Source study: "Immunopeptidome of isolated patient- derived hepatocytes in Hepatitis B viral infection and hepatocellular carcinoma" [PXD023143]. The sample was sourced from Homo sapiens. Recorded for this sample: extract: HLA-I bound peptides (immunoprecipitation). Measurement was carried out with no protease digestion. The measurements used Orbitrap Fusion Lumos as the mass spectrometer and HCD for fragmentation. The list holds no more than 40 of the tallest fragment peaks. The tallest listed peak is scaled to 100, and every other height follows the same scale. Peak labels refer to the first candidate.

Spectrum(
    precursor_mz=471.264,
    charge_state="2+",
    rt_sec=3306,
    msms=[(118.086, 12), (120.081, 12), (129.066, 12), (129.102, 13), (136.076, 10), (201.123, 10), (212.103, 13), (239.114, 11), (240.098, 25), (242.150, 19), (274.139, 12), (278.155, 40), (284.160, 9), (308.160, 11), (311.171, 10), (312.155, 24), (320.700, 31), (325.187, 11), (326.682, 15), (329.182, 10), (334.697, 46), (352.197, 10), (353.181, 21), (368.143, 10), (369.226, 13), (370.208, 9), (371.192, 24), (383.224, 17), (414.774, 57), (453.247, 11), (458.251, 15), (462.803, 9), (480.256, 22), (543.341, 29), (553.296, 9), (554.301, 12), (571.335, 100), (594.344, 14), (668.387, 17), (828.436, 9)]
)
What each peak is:
274.139,y3 +PSA
371.192,y4 +P
828.436,y8
571.335,b5
668.387,b6 +P
334.697,b6²⁺
383.224,b7²⁺ +P
353.181,y4-H2O
543.341,a5
458.251,internal-PRGF
120.081,immonium F
Top candidate: LPRGFPPSA
Posterior probability: 98%
Modifications: none; Molecular formula: C44H68N12O11; Calculated mass: 940.5131 Da; Explained intensity: 39%; Bond coverage: 4 of 8; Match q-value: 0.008; Protein match: DNA-dependent protein kinase catalytic subunit (PRKDC, P78527); Species: Homo sapiens